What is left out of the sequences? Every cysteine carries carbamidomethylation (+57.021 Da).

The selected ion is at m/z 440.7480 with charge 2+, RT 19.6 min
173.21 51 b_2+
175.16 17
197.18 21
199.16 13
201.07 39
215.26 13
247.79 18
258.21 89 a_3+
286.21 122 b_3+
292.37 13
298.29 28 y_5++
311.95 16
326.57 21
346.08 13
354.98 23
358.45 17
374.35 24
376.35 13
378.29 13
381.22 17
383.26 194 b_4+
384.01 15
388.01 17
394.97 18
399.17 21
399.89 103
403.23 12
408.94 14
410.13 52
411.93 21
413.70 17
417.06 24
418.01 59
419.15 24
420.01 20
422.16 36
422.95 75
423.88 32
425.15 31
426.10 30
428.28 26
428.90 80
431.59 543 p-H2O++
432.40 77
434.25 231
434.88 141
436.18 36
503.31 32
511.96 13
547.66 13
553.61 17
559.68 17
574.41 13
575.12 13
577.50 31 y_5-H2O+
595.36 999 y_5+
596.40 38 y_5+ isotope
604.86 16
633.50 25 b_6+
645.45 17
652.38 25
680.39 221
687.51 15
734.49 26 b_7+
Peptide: DGIPHLTK
Confidence: favoured
Also possible: -
Neutral mass: 879.481 Da

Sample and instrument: Recorded for this sample: organism: Glycine max. enzyme=trypsin. Data acquired on LTQ Orbitrap. Fragment masses are of low resolution, good to about 0.5 m/z.